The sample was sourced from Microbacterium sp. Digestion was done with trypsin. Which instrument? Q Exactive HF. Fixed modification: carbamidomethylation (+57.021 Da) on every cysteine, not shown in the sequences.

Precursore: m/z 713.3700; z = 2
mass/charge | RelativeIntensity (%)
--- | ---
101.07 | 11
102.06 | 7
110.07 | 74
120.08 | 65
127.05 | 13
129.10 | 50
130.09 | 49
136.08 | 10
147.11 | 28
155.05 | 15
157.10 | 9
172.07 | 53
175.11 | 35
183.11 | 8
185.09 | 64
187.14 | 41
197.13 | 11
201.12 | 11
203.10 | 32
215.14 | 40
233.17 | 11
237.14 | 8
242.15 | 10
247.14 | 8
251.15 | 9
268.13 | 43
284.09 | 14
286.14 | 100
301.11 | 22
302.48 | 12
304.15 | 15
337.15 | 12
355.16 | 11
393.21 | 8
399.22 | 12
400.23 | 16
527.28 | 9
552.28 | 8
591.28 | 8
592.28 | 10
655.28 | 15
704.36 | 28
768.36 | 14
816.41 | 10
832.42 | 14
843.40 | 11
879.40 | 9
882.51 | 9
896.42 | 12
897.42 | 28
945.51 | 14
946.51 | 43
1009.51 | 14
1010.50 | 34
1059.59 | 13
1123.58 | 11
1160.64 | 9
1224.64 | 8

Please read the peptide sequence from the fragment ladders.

Taking the precursor at m/z 713.3700 with its charge of 2+, we get a neutral mass of 1424.725 Da.

From the C-terminus, the y series, with water plus one proton (19.018) as its origin:
y1 147.11: +128.09 = K
y 655.28: +508.17 = an unresolved gap
y 768.36: +113.08 = L/I
y 896.42: +128.06 = Q
y 1009.51: +113.09 = L/I
From the last y ion to the intact peptide (MH+): 416.22 = an unresolved gap

Beginning at a proton (1.007), read the b ions from the N-terminus:
b2 203.10: +202.09 = perhaps A + M, or T + T (order unknown)
b3 304.15: +101.05 = T

b 304.15 plus y 1009.51 differs from the neutral mass plus two protons by 113.08 = L/I

These steps get as far as {202.09}TLLQL{508.17}K, leaving the gaps open. Mass does not tell L from I, so L stands for either.

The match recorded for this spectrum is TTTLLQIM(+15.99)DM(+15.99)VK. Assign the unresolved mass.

The gap of 202.09 is TT, calculated 202.095.
The gap of 508.17 is M(+15.99)DM(+15.99)V, calculated 508.166.
Peptide mass: 1424.725 Da (calculated).

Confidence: confident, 99%
Assigned peaks: {"immonium Q": 101.07, "y1-H2O": 129.10, "y1-NH3": 130.09, "y1": 147.11, "a2": 175.11, "b2-H2O": 185.09, "b2": 203.10, "b3-H2O": 286.14, "b3": 304.15, "b4-H2O": 399.22, "y5-CH4SO": 591.28, "y5": 655.28, "precursor-H2O^2": 704.36, "y6": 768.36, "y7-CH4SO": 832.42, "y7-NH3": 879.40, "y7": 896.42, "y8-CH4SO": 945.51, "y8": 1009.51}